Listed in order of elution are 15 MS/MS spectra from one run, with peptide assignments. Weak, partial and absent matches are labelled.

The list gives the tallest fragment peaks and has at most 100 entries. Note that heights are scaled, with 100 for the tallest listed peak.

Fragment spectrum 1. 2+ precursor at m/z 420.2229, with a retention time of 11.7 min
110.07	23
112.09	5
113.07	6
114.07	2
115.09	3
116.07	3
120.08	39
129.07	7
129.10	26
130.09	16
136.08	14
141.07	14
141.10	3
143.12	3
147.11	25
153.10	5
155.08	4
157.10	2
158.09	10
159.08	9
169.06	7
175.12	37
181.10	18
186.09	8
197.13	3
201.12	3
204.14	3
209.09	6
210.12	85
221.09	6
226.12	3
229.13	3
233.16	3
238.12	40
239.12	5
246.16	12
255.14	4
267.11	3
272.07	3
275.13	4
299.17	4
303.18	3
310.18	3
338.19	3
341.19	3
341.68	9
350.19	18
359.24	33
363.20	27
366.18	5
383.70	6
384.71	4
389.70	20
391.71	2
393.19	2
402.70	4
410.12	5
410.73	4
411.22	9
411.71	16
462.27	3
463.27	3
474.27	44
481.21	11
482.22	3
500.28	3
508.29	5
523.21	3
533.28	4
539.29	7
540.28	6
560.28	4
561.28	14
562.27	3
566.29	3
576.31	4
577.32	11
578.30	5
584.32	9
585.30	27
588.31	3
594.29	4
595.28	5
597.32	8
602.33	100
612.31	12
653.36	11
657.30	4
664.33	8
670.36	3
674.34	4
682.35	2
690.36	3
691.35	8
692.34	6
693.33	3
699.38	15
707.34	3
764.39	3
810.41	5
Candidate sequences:
1. GT[-18.0106]PQDLAR (90%)
PTMs: dehydration on T2
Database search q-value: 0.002
Neutral mass: 838.431 Da
Ions assigned: 175.12 = y1; 246.16 = y2; 359.24 = y3; 474.27 = y4; 602.33 = y5; 699.38 = y6; 350.19 = y6^2; 391.71 = y7^2; 141.07 = b2; 238.12 = b3; 366.18 = b4; 481.21 = b5; 594.29 = b6; 158.09 = y1-NH3; 229.13 = y2-NH3; 584.32 = y5-H2O; 585.30 = y5-NH3; 682.35 = y6-NH3; 341.19 = y6-H2O^2; 341.68 = y6-NH3^2; 113.07 = a2; 210.12 = a3; 338.19 = a4; 566.29 = a6; 411.22 = prec-H2O^2; 411.71 = prec-NH3^2; 153.10 = int. T[-18.0106]P-CO; 181.10 = int. T[-18.0106]P; 226.12 = int. PQ; 112.09 = R-NH3 immonium

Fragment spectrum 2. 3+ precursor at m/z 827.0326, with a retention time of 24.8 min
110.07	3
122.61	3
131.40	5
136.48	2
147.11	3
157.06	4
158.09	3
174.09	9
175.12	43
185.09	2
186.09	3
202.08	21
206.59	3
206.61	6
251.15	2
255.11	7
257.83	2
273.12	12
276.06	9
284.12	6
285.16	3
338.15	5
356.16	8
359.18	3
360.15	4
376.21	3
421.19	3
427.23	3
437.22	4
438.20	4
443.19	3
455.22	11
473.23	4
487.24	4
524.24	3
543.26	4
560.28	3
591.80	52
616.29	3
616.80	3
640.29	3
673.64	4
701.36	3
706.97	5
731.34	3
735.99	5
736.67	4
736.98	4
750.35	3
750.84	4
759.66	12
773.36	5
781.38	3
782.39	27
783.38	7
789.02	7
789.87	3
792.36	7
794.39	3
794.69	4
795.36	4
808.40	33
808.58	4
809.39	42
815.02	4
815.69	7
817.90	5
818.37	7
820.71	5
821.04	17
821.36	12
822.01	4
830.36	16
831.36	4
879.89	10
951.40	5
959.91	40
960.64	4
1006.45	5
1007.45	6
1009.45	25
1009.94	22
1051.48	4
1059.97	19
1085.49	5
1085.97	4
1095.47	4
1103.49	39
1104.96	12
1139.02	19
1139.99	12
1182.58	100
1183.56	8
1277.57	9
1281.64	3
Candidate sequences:
1. NSASTVC[+57.0215]VC[+57.0215]HMEMNRPVQSDR as its M+1 isotope (99%)
PTMs: carbamidomethylation on C7 and carbamidomethylation on C9
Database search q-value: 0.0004
Neutral mass: 2478.076 Da (M+1 peak)
Ions assigned: 175.12 = y1; 701.36 = y6; 616.29 = y10^2; 750.35 = y12^2; 830.36 = y13^2; 879.89 = y14^2; 959.91 = y15^2; 1009.45 = y16^2; 1059.97 = y17^2; 1103.49 = y18^2; 1139.02 = y19^2; 202.08 = b2; 273.12 = b3; 360.15 = b4; 560.28 = b6; 1051.48 = b18^2; 158.09 = y1-NH3; 543.26 = y9-NH3^2; 821.36 = y13-H2O^2; 951.40 = y15-NH3^2; 255.11 = b3-H2O; 443.19 = b5-H2O; 1085.97 = b19-H2O^2; 174.09 = a2; 821.04 = prec-NH3^3; 359.18 = int. VC[+57.0215]V; 110.07 = H immonium; 616.80 = y10^2 iso1; 750.84 = y12^2 iso1

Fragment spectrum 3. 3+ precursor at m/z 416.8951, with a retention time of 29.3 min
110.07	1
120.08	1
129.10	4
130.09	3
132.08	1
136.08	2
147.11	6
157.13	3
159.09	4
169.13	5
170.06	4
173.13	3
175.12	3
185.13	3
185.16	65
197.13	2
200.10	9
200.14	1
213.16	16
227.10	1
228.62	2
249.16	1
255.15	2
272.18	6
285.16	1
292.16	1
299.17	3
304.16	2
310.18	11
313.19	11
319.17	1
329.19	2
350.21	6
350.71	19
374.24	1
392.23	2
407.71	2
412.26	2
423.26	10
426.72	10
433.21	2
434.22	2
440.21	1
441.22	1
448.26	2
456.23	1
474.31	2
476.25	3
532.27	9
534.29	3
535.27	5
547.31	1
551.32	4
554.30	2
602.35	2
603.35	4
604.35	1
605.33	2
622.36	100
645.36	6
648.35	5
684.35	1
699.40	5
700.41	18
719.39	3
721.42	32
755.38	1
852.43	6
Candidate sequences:
1. PVSIPADLHGSR (90%)
PTMs: none
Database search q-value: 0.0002
Neutral mass: 1247.663 Da
Ions assigned: 175.12 = y1; 319.17 = y3; 456.23 = y4; 228.62 = y4^2; 285.16 = y5^2; 684.35 = y6; 755.38 = y7; 852.43 = y8; 426.72 = y8^2; 197.13 = b2; 169.13 = a2; 110.07 = H immonium

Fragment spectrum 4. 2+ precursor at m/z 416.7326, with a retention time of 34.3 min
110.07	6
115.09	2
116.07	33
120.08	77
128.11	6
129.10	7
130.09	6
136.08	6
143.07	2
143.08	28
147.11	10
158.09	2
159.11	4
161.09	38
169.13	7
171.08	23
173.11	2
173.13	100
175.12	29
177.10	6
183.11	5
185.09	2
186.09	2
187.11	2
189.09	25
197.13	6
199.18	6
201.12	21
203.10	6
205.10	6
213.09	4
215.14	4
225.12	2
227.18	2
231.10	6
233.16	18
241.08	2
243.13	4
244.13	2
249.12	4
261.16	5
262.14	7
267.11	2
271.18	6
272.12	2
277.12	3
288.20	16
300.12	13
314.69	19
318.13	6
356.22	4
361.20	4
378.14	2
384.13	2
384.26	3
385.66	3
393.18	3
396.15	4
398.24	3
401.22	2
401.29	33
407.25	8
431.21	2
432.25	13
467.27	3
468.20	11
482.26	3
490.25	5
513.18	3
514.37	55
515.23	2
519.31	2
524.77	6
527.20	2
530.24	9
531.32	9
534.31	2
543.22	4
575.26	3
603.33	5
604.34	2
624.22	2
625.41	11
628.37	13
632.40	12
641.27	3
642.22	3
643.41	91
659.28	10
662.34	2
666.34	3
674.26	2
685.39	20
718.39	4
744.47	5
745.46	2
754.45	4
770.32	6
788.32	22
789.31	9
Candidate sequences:
1. FGPVGLDK (85%)
PTMs: none
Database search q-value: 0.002
Neutral mass: 831.451 Da
Ions assigned: 147.11 = y1; 262.14 = y2; 432.25 = y4; 531.32 = y5; 628.37 = y6; 314.69 = y6^2; 685.39 = y7; 205.10 = b2; 401.22 = b4; 129.10 = y1-H2O; 130.09 = y1-NH3; 244.13 = y2-H2O; 177.10 = a2; 120.08 = F immonium

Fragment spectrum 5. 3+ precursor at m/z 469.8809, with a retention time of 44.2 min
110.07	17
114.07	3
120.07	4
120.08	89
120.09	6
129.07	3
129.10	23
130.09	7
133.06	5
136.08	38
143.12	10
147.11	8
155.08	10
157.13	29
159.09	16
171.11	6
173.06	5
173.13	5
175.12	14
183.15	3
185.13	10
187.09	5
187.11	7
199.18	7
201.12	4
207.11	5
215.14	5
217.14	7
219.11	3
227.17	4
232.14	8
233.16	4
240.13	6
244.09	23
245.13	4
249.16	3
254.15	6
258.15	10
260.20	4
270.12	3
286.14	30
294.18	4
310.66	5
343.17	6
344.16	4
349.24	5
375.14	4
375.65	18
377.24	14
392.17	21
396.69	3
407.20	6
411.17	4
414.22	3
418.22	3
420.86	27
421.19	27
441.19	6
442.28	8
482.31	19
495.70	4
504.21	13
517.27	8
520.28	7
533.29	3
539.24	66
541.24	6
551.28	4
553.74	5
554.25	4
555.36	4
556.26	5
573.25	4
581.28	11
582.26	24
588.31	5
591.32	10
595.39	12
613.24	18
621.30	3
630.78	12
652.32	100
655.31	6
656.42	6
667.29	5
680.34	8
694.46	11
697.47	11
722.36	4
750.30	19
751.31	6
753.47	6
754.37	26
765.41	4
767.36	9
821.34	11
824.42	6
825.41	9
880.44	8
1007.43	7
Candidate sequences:
1. FPGVWAHGDYCR (99%)
PTMs: none
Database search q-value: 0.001
Neutral mass: 1406.621 Da
Ions assigned: 175.12 = y1; 441.19 = y3; 613.24 = y5; 750.30 = y6; 375.65 = y6^2; 821.34 = y7; 411.17 = y7^2; 1007.43 = y8; 504.21 = y8^2; 553.74 = y9^2; 582.26 = y10^2; 630.78 = y11^2; 420.86 = y11^3; 245.13 = b2; 495.70 = y8-NH3^2; 573.25 = y10-H2O^2; 217.14 = a2; 254.15 = int. PGV; 414.22 = int. GVWA; 110.07 = H immonium; 120.08 = F immonium; 136.08 = Y immonium; 159.09 = W immonium; 421.19 = y11^3 iso1

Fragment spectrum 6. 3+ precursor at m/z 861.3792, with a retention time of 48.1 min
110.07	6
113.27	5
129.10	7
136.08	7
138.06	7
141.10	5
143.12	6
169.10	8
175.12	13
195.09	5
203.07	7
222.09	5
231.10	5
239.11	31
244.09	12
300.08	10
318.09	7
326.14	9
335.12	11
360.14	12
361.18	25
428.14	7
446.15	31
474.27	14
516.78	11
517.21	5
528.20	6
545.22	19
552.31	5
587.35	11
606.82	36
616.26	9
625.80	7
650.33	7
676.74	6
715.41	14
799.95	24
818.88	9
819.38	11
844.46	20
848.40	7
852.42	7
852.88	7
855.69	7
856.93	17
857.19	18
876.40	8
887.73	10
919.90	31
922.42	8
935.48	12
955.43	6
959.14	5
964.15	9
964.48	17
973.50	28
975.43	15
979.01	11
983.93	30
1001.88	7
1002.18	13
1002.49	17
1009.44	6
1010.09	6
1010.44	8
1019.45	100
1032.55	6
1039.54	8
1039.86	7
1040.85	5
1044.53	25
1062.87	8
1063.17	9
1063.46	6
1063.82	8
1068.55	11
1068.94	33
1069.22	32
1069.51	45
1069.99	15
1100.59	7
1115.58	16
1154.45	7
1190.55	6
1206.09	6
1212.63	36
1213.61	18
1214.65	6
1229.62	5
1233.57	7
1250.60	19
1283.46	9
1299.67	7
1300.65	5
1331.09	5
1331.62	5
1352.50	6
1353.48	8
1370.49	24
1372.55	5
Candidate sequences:
1. DSDQVAQSDGEESPAAEEQLLGER, carrying a sodium ion in place of a proton (+21.982 Da) at an undetermined site (90%)
Neutral mass: 2581.116 Da
Ions assigned: 175.12 = y1; 361.18 = y3; 474.27 = y4; 587.35 = y5; 715.41 = y6; 844.46 = y7; 973.50 = y8; 1044.53 = y9; 1115.58 = y10; 1212.63 = y11; 606.82 = y11^2; 1299.67 = y12; 650.33 = y12^2; 818.88 = y15^2; 876.40 = y16^2; 919.90 = y17^2; 983.93 = y18^2; 1019.45 = y19^2; 1190.55 = y22^2; 203.07 = b2; 318.09 = b3; 446.15 = b4; 545.22 = b5; 616.26 = b6; 1283.46 = b12; 1370.49 = b13; 975.43 = y18-NH3^2; 1010.44 = y19-H2O^2; 300.08 = b3-H2O; 428.14 = b4-H2O; 528.20 = b5-NH3; 1352.50 = b13-H2O; 1353.48 = b13-NH3; 855.69 = prec-NH3^3; 141.10 = int. PA-CO; 169.10 = int. PA; 244.09 = int. DQ; 819.38 = y15^2 iso1

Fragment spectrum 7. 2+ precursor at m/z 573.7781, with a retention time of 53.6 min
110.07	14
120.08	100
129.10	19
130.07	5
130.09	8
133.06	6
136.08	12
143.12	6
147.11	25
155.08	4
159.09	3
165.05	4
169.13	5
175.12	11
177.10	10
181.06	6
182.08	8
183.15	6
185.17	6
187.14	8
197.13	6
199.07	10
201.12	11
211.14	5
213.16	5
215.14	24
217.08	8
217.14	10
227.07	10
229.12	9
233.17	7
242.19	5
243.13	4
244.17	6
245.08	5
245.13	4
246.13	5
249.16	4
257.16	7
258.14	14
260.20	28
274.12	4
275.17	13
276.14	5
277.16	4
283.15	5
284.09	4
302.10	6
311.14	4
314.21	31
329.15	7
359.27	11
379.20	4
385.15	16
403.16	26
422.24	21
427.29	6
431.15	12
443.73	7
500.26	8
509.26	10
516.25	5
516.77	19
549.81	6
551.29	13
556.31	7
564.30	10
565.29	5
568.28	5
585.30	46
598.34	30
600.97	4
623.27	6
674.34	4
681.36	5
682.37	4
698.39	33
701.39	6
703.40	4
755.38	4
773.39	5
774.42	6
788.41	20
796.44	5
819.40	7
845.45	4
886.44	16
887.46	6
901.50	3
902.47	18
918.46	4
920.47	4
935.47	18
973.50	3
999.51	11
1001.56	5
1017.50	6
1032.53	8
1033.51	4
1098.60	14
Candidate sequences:
1. EN[+0.9840]GFIYFQK (99%)
PTMs: deamidation on N2
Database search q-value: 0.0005
Neutral mass: 1145.542 Da
Ions assigned: 147.11 = y1; 275.17 = y2; 422.24 = y3; 585.30 = y4; 698.39 = y5; 845.45 = y6; 902.47 = y7; 1017.50 = y8; 509.26 = y8^2; 245.08 = b2; 302.10 = b3; 129.10 = y1-H2O; 130.09 = y1-NH3; 257.16 = y2-H2O; 258.14 = y2-NH3; 568.28 = y4-NH3; 681.36 = y5-NH3; 227.07 = b2-H2O; 284.09 = b3-H2O; 431.15 = b4-H2O; 217.08 = a2; 120.08 = F immonium; 136.08 = Y immonium

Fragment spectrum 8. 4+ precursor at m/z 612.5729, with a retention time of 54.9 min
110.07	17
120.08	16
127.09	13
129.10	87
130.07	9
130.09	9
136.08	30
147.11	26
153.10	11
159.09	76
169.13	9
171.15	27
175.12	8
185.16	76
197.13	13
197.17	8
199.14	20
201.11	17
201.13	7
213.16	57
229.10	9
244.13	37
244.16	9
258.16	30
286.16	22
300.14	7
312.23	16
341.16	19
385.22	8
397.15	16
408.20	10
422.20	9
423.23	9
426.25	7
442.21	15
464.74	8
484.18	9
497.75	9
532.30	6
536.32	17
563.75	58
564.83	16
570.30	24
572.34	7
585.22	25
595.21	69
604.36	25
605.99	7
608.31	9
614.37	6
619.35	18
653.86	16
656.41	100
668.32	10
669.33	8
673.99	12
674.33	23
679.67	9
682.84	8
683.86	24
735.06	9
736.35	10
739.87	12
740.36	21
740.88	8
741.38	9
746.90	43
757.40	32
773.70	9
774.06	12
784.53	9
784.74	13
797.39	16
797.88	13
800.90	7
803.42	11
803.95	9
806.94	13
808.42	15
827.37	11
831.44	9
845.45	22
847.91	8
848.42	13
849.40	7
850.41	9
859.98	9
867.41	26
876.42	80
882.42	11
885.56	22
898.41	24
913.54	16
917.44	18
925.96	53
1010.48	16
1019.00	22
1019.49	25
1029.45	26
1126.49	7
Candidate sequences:
1. IVVVWVGTNN[+0.9840]HSHTAEQVTGGIK (45%)
2. IVVVWVGTN[+0.9840]NHSHTAEQVTGGIK (30%)
3. IVVVWVGTNNHSHTAEQ[+0.9840]VTGGIK (5%)
Localization is not certain.
Neutral mass: 2446.262 Da
Ions assigned (top candidate): 147.11 = y1; 740.36 = y14^2; 797.39 = y15^2; 847.91 = y16^2; 876.42 = y17^2; 925.96 = y18^2; 1019.00 = y19^2; 679.67 = y19^3; 213.16 = b2; 312.23 = b3; 129.10 = y1-H2O; 130.09 = y1-NH3; 867.41 = y17-H2O^2; 917.44 = y18-NH3^2; 1010.48 = y19-NH3^2; 185.16 = a2; 385.22 = int. VVW; 110.07 = H immonium; 159.09 = W immonium; 848.42 = y16^2 iso1

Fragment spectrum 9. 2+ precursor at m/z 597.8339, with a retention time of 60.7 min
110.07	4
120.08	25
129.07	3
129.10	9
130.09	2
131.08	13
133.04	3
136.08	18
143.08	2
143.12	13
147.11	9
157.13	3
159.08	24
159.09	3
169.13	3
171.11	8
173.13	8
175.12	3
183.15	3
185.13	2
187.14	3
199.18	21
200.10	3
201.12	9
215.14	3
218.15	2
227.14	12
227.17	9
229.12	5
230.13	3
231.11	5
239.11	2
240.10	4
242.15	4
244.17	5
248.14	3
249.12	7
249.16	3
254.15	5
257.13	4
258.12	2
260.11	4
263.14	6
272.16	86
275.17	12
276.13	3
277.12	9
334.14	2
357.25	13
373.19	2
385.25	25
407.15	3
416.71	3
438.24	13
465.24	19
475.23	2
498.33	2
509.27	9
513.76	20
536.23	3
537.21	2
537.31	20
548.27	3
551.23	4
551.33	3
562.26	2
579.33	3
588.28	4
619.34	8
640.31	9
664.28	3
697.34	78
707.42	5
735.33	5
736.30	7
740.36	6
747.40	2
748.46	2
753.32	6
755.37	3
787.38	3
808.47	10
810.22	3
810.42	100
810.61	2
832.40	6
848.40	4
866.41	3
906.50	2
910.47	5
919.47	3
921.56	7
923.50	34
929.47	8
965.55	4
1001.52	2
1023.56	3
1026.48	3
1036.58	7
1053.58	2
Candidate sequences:
1. SALIIGMAYGAK (99%)
PTMs: none
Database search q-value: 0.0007
Neutral mass: 1193.653 Da
Ions assigned: 147.11 = y1; 218.15 = y2; 275.17 = y3; 438.24 = y4; 509.27 = y5; 697.34 = y7; 810.42 = y8; 923.50 = y9; 159.08 = b2; 272.16 = b3; 385.25 = b4; 498.33 = b5; 129.10 = y1-H2O; 130.09 = y1-NH3; 201.12 = y2-NH3; 254.15 = b3-H2O; 131.08 = a2; 244.17 = a3; 357.25 = a4; 129.07 = int. GA; 143.12 = int. IG-CO; 157.13 = int. AL-CO; 171.11 = int. IG; 185.13 = int. AL; 199.18 = int. LI-CO; 227.17 = int. LI; 260.11 = int. GMA; 373.19 = int. IGMA; 136.08 = Y immonium

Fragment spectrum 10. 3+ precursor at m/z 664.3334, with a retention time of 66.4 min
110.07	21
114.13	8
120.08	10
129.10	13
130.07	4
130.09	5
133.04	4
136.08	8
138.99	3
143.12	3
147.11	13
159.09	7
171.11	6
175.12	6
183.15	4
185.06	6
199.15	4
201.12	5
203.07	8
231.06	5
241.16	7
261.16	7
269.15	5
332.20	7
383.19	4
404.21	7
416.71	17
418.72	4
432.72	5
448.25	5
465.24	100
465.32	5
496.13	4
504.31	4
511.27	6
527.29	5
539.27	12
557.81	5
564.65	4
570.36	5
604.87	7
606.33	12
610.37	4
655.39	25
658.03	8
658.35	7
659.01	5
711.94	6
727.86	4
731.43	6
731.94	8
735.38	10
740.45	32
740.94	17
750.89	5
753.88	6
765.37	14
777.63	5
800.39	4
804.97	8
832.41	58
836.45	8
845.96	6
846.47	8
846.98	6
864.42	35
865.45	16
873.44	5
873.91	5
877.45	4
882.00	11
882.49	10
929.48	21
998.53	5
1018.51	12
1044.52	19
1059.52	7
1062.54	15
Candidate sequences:
1. [+26.0157]-LFDHPEVPTPPESASVSR (45%)
Neutral mass: 1989.978 Da
Ions assigned: 175.12 = y1; 448.25 = y4; 606.33 = y6; 735.38 = y7; 832.41 = y8; 416.71 = y8^2; 929.48 = y9; 465.24 = y9^2; 539.27 = b4; 765.37 = b6; 383.19 = b6^2; 864.42 = b7; 432.72 = b7^2; 1062.54 = b9; 865.45 = b16^2; 1044.52 = b9-H2O; 727.86 = b13-H2O^2; 511.27 = a4; 110.07 = H immonium; 120.08 = F immonium

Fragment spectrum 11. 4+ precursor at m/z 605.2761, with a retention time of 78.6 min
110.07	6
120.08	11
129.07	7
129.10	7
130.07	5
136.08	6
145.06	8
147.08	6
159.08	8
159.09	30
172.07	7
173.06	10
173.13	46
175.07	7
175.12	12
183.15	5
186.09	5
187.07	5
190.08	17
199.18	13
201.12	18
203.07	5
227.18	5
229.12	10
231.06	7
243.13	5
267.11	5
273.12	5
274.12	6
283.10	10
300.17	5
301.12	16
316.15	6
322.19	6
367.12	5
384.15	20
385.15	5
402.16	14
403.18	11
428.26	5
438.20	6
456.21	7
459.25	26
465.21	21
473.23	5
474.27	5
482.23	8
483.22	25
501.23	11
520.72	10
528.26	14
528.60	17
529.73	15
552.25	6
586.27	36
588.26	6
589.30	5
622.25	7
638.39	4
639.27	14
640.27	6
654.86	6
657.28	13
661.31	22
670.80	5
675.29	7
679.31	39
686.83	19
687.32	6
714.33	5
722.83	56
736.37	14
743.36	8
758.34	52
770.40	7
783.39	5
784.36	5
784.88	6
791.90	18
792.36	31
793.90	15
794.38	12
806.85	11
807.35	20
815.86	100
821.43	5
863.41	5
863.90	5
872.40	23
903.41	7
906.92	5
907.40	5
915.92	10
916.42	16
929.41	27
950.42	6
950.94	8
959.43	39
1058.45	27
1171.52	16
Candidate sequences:
1. N[+0.9840]GQTVSSLDASWLEHMSDHFR (98%)
PTMs: deamidation on N1
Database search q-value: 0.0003
Neutral mass: 2417.075 Da
Ions assigned: 175.12 = y1; 322.19 = y2; 459.25 = y3; 661.31 = y5; 929.41 = y7; 465.21 = y7^2; 1058.45 = y8; 529.73 = y8^2; 1171.52 = y9; 586.27 = y9^2; 679.31 = y10^2; 722.83 = y11^2; 758.34 = y12^2; 815.86 = y13^2; 872.40 = y14^2; 915.92 = y15^2; 959.43 = y16^2; 173.06 = b2; 301.12 = b3; 402.16 = b4; 501.23 = b5; 588.26 = b6; 675.29 = b7; 903.41 = b9; 520.72 = y8-H2O^2; 670.80 = y10-NH3^2; 806.85 = y13-H2O^2; 807.35 = y13-NH3^2; 907.40 = y15-NH3^2; 950.42 = y16-H2O^2; 283.10 = b3-H2O; 384.15 = b4-H2O; 483.22 = b5-H2O; 657.28 = b7-H2O; 145.06 = a2; 273.12 = a3; 473.23 = a5; 147.08 = int. SS-CO; 159.08 = int. AS; 173.13 = int. TV-CO; 175.07 = int. SS; 186.09 = int. GQ; 187.07 = int. DA; 201.12 = int. TV; 203.07 = int. SD; 229.12 = int. LD; 243.13 = int. LE; 267.11 = int. EH; 274.12 = int. SW; 316.15 = int. SLD; 110.07 = H immonium; 120.08 = F immonium; 159.09 = W immonium; 916.42 = y15^2 iso1

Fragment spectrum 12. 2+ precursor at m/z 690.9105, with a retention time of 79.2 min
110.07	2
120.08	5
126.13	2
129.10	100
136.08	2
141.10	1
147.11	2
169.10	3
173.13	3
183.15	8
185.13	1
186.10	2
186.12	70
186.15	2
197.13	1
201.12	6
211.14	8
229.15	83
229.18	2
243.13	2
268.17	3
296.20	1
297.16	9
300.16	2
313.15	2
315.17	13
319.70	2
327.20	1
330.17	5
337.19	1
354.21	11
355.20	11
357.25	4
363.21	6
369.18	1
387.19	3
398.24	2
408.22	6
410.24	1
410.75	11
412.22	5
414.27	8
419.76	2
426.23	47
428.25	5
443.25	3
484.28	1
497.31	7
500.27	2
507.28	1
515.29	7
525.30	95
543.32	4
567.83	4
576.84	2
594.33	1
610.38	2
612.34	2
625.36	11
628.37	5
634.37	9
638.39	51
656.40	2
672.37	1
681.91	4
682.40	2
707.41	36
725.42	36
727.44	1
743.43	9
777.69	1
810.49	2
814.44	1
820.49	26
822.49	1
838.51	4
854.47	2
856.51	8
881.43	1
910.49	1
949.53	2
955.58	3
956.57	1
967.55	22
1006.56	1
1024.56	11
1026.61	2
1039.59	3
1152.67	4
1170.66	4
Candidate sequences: unassigned
Neutral mass: 1379.806 Da

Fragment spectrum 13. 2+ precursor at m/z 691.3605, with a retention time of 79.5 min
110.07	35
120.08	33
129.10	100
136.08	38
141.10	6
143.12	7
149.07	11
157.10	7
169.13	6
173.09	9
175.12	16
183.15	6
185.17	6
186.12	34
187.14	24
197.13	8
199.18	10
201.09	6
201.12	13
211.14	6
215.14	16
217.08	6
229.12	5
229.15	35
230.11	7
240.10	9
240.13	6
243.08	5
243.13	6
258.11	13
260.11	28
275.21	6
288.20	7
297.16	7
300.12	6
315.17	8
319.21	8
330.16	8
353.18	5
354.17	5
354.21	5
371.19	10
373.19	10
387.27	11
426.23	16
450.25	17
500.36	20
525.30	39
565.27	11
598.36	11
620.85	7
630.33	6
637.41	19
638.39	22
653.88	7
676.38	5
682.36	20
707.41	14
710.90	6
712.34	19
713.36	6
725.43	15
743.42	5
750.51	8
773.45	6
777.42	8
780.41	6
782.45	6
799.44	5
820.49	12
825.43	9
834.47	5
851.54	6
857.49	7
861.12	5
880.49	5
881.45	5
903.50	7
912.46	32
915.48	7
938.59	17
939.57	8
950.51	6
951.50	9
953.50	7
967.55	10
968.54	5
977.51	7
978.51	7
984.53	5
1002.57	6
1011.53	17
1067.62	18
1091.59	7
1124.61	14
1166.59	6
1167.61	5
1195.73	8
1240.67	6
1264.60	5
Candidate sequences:
1. QEIVSLFN[+0.9840]AFGR (99%)
PTMs: deamidation on N8
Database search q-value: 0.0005
Neutral mass: 1380.706 Da
Ions assigned: 175.12 = y1; 450.25 = y4; 565.27 = y5; 712.34 = y6; 825.43 = y7; 912.46 = y8; 1011.53 = y9; 1124.61 = y10; 258.11 = b2; 371.19 = b3; 240.10 = b2-H2O; 353.18 = b3-H2O; 354.17 = b3-NH3; 799.44 = b7-H2O; 230.11 = a2; 682.36 = prec-H2O^2; 120.08 = F immonium

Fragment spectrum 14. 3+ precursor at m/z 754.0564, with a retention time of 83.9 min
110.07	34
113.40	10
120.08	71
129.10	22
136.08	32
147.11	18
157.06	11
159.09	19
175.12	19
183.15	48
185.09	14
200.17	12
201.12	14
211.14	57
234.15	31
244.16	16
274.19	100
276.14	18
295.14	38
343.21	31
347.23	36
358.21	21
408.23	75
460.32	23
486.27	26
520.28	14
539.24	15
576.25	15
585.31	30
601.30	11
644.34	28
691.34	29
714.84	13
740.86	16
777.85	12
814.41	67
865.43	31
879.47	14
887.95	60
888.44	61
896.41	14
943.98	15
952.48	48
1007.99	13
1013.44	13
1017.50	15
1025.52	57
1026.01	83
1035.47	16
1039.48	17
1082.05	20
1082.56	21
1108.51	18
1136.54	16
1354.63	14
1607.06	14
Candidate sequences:
1. PLFQFFVPDALNDRNPDVR (99%)
PTMs: none
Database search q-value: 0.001
Neutral mass: 2259.147 Da
Ions assigned: 175.12 = y1; 274.19 = y2; 585.31 = y10^2; 691.34 = y12^2; 814.41 = y14^2; 1025.52 = y17^2; 1082.05 = y18^2; 211.14 = b2; 358.21 = b3; 486.27 = b4; 879.47 = b7; 887.95 = b15^2; 183.15 = a2; 120.08 = F immonium; 1026.01 = y17^2 iso1

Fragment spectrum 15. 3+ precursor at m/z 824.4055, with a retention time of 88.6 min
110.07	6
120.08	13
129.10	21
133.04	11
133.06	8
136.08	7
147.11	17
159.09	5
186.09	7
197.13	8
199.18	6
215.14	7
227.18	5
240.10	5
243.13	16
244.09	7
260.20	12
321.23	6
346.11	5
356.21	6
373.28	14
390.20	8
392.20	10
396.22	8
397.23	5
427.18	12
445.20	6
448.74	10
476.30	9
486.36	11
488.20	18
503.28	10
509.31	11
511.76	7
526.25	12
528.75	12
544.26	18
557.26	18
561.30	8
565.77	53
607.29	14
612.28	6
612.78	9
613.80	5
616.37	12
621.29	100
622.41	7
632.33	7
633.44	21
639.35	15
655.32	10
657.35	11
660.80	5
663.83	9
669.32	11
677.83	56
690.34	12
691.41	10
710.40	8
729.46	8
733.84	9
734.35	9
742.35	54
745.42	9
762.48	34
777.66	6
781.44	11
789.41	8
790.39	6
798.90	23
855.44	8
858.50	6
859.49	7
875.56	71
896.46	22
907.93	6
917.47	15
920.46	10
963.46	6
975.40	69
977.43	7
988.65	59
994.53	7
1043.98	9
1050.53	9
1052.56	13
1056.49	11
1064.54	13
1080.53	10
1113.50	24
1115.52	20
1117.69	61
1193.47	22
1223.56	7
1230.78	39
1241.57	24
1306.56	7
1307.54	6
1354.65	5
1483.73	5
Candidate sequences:
1. ESLDVIPVAQLLSMPSDQDNN[+0.9840]GK (70%)
2. ESLDVIPVAQLLSMPSDQDN[+0.9840]NGK (15%)
Localization is not certain.
Neutral mass: 2470.195 Da
Ions assigned (top candidate): 147.11 = y1; 975.40 = y9; 488.20 = y9^2; 1193.47 = y11; 1306.56 = y12; 907.93 = y17^2; 445.20 = b4; 544.26 = b5; 657.35 = b6; 1052.56 = b10; 129.10 = y1-H2O; 427.18 = b4-H2O; 526.25 = b5-H2O

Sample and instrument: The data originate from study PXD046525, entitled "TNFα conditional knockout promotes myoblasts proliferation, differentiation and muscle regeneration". Organism: Mus musculus. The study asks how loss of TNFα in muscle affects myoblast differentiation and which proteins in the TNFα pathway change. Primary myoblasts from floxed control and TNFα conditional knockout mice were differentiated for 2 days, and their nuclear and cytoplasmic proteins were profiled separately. Sample details: material: primary myoblasts; genotype: floxed control (Tnf flox); time: 2 days differentiation; extract: cytoplasmic protein fraction. Cleavage enzyme: trypsin. The instrument in this experiment was Orbitrap Exploris 480; ions were fragmented by HCD.